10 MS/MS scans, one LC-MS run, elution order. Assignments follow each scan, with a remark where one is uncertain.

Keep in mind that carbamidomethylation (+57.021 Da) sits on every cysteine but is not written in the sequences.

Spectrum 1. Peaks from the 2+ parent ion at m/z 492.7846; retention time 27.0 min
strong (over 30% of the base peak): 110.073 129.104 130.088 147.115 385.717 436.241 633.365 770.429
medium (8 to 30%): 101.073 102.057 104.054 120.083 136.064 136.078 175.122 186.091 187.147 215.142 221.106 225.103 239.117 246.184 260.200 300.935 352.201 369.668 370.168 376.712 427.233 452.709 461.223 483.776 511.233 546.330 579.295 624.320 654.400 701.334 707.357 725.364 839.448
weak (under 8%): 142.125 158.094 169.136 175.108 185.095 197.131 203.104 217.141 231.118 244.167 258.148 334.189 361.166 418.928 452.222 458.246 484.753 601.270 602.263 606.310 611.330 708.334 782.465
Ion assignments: y7++ at 385.717, y1-H2O at 129.104, imm. H at 110.073, y1 at 147.115, y6 at 633.365, y8++ at 436.241, y1-NH3 at 130.088, y7 at 770.429, b2 at 215.142, a2 at 187.147, y8-H2O++ at 427.233, y7-H2O++ at 376.712, precursor-H2O++ at 483.776, y5 at 546.330, TH-H2O internal at 221.106, b6 at 624.320, b7-H2O at 707.357, HS internal at 225.103, y2 at 260.200, TH internal at 239.117, b7 at 725.364, b3 at 352.201, AN internal at 186.091, AN-CO internal at 158.094, b6-H2O at 606.310, b3-H2O at 334.189, b2-H2O at 197.131, b7-NH3 at 708.334
Leading candidate: LTHSANTLK (0.99)

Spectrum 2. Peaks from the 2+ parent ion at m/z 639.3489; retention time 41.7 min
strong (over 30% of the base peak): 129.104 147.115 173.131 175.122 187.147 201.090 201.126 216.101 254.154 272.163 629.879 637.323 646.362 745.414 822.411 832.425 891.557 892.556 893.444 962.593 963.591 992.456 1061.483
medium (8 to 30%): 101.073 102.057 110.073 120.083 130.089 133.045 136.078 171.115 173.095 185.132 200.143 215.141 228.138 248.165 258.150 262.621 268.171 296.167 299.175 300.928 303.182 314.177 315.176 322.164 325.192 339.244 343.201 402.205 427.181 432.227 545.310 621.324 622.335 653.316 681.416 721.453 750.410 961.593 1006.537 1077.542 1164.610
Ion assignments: y9 at 893.444, y8 at 822.411, y1-H2O at 129.104, b3 at 272.163, y1 at 147.115, b3-H2O at 254.154, y4 at 402.205, imm. Y at 136.078, b2 at 171.115, y12 at 1164.610, y10 at 1006.537, y1-NH3 at 130.089, GTIA internal at 343.201
Leading candidate: IGTIAGTYVTD(-h2o)GK (0.45) / IGTIAGTYVT(-h2o)DGK (0.40)
Localization is not certain.

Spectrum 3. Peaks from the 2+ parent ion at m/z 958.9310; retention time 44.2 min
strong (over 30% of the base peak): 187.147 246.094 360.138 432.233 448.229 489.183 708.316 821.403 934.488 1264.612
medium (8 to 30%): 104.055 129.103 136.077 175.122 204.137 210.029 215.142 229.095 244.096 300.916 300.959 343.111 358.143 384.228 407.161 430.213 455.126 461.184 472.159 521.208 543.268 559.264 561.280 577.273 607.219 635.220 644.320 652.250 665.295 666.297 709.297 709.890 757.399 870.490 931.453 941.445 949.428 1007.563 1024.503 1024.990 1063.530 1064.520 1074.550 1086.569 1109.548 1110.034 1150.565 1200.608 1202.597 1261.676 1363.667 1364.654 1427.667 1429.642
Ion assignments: y4 at 448.229, y7 at 821.403, y6 at 708.316, b2 at 246.094, b4 at 489.183, y11 at 1264.612, b3 at 360.138, y8 at 934.488, y10 at 1150.565, y12 at 1427.667, imm. M at 104.055, precursor-H2O++ at 949.428, NE internal at 244.096, b4-NH3 at 472.159, y2 at 204.137, y5 at 577.273, y4-CH4SO at 384.228, y9 at 1063.530, NNE internal at 358.143, NEY internal at 407.161, y7-CH4SO at 757.399, y6-CH4SO at 644.320, y11-CH4SO at 1200.608, b3-NH3 at 343.111, NN internal at 229.095, b5 at 652.250, y5-H2O at 559.264, NNEY internal at 521.208, y10-CH4SO at 1086.569, y12-CH4SO at 1363.667, y8-CH4SO at 870.490, b5-NH3 at 635.220, imm. Y at 136.077, y1-H2O at 129.103
Leading candidate: MNNEYNSEIIMEPM(ox)GK selected as M+1 (0.85) / MNNEYNSEIIM(ox)EPMGK selected as M+1 (0.15)
Localization is not certain.

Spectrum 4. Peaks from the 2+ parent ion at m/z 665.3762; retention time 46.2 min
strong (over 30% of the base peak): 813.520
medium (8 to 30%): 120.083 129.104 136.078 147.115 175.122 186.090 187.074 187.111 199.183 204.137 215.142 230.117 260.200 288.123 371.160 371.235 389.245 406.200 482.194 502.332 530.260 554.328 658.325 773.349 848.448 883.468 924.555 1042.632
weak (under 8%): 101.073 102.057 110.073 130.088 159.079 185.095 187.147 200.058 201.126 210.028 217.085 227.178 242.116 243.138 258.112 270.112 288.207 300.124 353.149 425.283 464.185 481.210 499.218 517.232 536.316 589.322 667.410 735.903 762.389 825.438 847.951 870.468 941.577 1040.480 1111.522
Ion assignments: y7 at 813.520, y1 at 147.115, PTIIE internal at 554.328, y1-H2O at 129.104, y2 at 260.200, y9 at 1042.632, y4 at 502.332, b3 at 288.123, b2 at 187.074, y3 at 389.245, y8-NH3 at 924.555, b4-H2O at 371.160, y3-H2O at 371.235, y1-NH3 at 130.088, b5-H2O at 499.218, b3-H2O at 270.112, PTIIEI internal at 667.410, b5 at 517.232, imm. E at 102.057, imm. Q at 101.073, a2 at 159.079, y8 at 941.577, PTII internal at 425.283
Leading candidate: AN(deam)TTQPTIIEIK (0.98)

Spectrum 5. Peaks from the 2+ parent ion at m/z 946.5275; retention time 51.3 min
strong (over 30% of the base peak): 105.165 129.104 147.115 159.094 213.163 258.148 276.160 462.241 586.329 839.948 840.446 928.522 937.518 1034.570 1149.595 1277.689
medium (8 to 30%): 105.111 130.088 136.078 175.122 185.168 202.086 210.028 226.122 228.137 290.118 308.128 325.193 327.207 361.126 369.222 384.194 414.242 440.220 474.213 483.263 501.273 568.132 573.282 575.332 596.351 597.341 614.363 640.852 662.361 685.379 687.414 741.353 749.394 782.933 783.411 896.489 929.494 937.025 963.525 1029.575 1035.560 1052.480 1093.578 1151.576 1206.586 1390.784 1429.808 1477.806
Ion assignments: y10 at 1149.595, y3 at 462.241, imm. W at 159.094, y2 at 276.160, y1-H2O at 129.104, y11 at 1277.689, precursor-NH3++ at 937.518, y15++ iso1 at 840.446, y1 at 147.115, b2 at 213.163, y15++ at 839.948, b9 at 928.522, y2-H2O at 258.148, a2 at 185.168, precursor-H2O++ at 937.025, y6 at 749.394, b3 at 327.207, b6-H2O at 596.351, y16++ at 896.489, b5-H2O at 483.263, b14 at 1429.808, y8 at 963.525, LN internal at 228.137, y5 at 662.361, y1-NH3 at 130.088, b5 at 501.273, b6-NH3 at 597.341, b6 at 614.363, y4 at 575.332, y14++ at 782.933, NS internal at 202.086, y12 at 1390.784, b10 at 1029.575, y13 at 1477.806, b4 at 414.242
Leading candidate: VLNSSLKGETLSSLWEK selected as M+1 (0.99)

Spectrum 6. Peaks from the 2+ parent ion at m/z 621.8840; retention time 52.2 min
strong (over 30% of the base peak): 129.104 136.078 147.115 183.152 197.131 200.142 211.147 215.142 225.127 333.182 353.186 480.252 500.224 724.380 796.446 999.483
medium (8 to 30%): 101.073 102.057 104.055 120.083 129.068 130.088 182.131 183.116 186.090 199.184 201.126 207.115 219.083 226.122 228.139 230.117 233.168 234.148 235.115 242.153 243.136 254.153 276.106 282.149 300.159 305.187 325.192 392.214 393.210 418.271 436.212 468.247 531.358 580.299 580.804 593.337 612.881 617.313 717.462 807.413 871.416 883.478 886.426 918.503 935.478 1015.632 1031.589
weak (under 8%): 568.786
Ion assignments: y1-H2O at 129.104, y1 at 147.115, a2 at 200.142, precursor-H2O++ at 612.881, y7 at 717.462, y10 at 1015.632, b3-NH3 at 282.149, a1 at 101.073, y3 at 305.187, y1-NH3 at 130.088, y2 at 234.148, b2 at 228.139, y5 at 531.358, y4 at 418.271
Leading candidate: QVANLSVLIASK (0.95)

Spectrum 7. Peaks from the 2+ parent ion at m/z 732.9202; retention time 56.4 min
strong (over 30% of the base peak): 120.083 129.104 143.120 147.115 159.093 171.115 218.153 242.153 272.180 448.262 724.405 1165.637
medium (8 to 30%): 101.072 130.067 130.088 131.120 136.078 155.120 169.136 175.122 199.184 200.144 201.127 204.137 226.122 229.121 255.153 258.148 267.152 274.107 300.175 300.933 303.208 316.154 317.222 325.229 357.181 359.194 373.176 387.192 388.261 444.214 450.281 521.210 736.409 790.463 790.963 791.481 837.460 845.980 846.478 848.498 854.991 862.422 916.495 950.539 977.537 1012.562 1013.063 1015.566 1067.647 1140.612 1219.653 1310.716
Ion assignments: y1 at 147.115, precursor-NH3++ at 724.405, imm. F at 120.083, y1-H2O at 129.104, y1-NH3 at 130.088, y7 at 791.481, b1 at 155.120, y3 at 303.208, y10 at 1140.612, b3 at 325.229, imm. Y at 136.078, b9 at 1015.566, b8 at 916.495, y9 at 977.537, y4 at 450.281, y8 at 848.498, b11 at 1219.653, y12 at 1310.716
Leading candidate: (+26)-KGIYEGLEVFGVK (0.80)

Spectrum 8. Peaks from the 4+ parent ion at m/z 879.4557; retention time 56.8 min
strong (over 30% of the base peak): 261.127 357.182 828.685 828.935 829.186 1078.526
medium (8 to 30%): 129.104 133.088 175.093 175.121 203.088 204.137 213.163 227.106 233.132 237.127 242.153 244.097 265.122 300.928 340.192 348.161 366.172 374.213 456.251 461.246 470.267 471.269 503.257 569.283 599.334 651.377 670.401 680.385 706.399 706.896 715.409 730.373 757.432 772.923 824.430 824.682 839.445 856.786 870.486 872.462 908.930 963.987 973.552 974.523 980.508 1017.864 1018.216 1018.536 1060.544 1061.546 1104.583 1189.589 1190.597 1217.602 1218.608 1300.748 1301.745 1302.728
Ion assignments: y29++++ iso1 at 828.935, y29++++ iso2 at 829.186, y29++++ at 828.685, y11 iso1 at 1190.597, a2 at 175.093, y7 at 757.432, y6 at 670.401, b2 at 203.088, y19-NH3++ at 1061.546, y17++ at 963.987, y10 at 1060.544, y29+++ at 1104.583, y27+++ at 1017.864, y8 at 872.462, y11 at 1189.589, y1 at 175.121
Leading candidate: MAPYLEQLSNVEIVHTEEKIESTDSPVEAVR selected as M+1 (0.85)

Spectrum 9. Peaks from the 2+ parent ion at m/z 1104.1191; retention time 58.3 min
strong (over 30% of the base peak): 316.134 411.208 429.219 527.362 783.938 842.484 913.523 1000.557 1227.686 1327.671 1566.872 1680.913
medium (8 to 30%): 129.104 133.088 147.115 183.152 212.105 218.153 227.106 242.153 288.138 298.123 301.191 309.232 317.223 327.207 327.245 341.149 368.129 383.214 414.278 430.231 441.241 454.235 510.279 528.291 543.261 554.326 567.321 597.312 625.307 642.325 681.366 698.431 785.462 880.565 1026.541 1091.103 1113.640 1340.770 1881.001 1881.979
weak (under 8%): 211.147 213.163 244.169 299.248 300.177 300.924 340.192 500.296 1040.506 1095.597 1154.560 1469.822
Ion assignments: y12 at 1327.671, y8 at 842.484, b3 at 327.245, b8 at 880.565, y1-H2O at 129.104, y4 at 414.278, y1 at 147.115, y3 at 301.191, y17 at 1881.001, b3-H2O at 309.232, y9-H2O at 1026.541, precursor-NH3++ at 1095.597, a3 at 299.248, y2 at 244.169, b2-NH3 at 211.147
Leading candidate: KVVPITEIPADW(ox)EALDIGPK (0.35)

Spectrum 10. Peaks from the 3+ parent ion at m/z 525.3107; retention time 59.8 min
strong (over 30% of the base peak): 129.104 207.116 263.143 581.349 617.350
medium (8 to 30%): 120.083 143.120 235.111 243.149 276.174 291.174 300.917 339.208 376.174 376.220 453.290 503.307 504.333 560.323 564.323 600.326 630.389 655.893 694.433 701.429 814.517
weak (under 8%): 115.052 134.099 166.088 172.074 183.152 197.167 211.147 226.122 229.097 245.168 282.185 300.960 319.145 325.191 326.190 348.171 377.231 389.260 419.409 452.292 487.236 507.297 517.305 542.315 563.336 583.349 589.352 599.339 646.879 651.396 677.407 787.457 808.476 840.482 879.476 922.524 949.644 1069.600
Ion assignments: y2 at 263.143, b6 at 581.349, y12++ at 617.350, imm. F at 120.083, b6-NH3 at 564.323, b6++ at 291.174, b13++ at 655.893, y3 at 376.220, b7 at 694.433, FK internal at 276.174, b7-NH3++ at 339.208, NFKL internal at 503.307, b2 at 243.149, y4 at 504.333, b4 at 453.290, b12++ at 599.339, b11 at 1069.600, y5 at 651.396, FKL internal at 389.260, GGN internal at 229.097, y1 at 166.088, PL internal at 211.147, GG internal at 115.052, b5-NH3 at 507.297, PLAGL internal at 452.292, y8 at 879.476, PL-CO internal at 183.152, b13-H2O++ at 646.879, NPL internal at 325.191, b6-H2O at 563.336, GN internal at 172.074, PLA internal at 282.185, b2-NH3 at 226.122, b10 at 922.524, b9 at 808.476, b7-NH3 at 677.407, GNF internal at 319.145
Leading candidate: KNPLAGLGGNFKLPF selected as M+1 (0.99)

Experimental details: Sample conditions: material: bacterial cells; medium: meat simulation medium; time: exponential growth phase. The protease used was trypsin. Fragmentation by HCD; spectra measured on Q Exactive HF-X.